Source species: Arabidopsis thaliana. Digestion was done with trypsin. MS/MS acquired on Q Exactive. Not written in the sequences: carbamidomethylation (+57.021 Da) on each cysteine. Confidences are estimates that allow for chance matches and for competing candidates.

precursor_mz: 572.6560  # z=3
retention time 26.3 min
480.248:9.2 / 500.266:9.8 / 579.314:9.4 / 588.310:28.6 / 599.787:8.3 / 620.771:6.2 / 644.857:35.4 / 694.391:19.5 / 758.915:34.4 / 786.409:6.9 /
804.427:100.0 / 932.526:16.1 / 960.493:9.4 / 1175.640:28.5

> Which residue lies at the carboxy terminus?
Residue: lysine (K).

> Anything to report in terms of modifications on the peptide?
No, none to report.

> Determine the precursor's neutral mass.
1714.946 Da, obtained as 3 × (m/z − 1.00728).

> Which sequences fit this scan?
{"AKEVLGWKPQVGFEK": "very strong"}

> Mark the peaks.
y4	480.248
y5	579.314
y10^2+	588.310
y11^2+	644.857
y12^2+	694.391
y13^2+	758.915
y7-H2O	786.409
y7	804.427
y8	932.526

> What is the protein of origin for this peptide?
GDP-mannose 4,6 dehydratase 2 (MUR1, P93031), residues 328 to 342.

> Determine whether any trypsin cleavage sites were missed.
1, on the C-terminal side of K2.

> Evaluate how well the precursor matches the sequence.
The theoretical value, m/z 572.6542, yields a relative error of +3.2 ppm.

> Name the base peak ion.
m/z 804.427 is identified as y7, representing the last 7 residues (PQVGFEK), charge 1+.